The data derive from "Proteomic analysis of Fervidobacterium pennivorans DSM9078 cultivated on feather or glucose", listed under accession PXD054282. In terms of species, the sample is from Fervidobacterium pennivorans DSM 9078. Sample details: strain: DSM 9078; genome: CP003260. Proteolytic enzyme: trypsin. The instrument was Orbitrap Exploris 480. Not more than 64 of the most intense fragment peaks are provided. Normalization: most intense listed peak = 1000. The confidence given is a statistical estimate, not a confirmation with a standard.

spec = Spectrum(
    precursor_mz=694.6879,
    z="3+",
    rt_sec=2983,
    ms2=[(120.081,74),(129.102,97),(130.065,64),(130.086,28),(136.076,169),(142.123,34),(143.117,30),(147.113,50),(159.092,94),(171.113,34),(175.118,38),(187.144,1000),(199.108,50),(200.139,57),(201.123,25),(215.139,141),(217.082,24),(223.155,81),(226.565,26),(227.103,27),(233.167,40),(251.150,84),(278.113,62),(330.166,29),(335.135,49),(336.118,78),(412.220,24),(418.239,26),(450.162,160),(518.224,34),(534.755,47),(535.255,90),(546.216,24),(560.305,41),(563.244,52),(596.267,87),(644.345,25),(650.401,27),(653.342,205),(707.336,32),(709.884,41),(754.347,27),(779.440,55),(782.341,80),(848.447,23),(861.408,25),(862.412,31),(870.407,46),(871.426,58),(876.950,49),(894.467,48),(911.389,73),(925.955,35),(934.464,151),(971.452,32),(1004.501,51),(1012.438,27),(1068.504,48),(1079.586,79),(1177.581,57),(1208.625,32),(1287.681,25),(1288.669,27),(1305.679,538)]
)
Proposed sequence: TIDGYNIPEGKDEFTVRK
Estimated probability: 99%
Other candidates: -
Matched intensity: 68%
Bond coverage: 11 of 17
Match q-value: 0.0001
Measured neutral mass: 2081.042 Da
Fragment ions:
imm F 120.081
y1-H2O 129.102
y1-NH3 130.086
imm Y 136.076
y1 147.113
a2 187.144
int PE-CO 199.108
int TV 201.123
b2 215.139
int PE 227.103
int YN 278.113
b3 330.166
int GYN 335.135
int DGY 336.118
int PEGK 412.220
int DGYN 450.162
y11-H2O++ 644.345
y5 650.401
y11++ 653.342
y12++ 709.884
y6 779.440
y14++ 848.447
y15++ 876.950
y7 894.467
y16-NH3++ 925.955
y16++ 934.464
y9 1079.586
y10 1208.625
y11-H2O 1287.681
y11 1305.679
Further peaks fit a co-eluting peptide: HISEEWETPTYM(ox)AAEAAK, 3+, precursor 693.98. Ions: b2 251.150, y6 560.305, b5 596.267, y7 707.336, b6 782.341, y8 870.407, b7 911.389, y9 971.452, b8 1012.438, y10 1068.504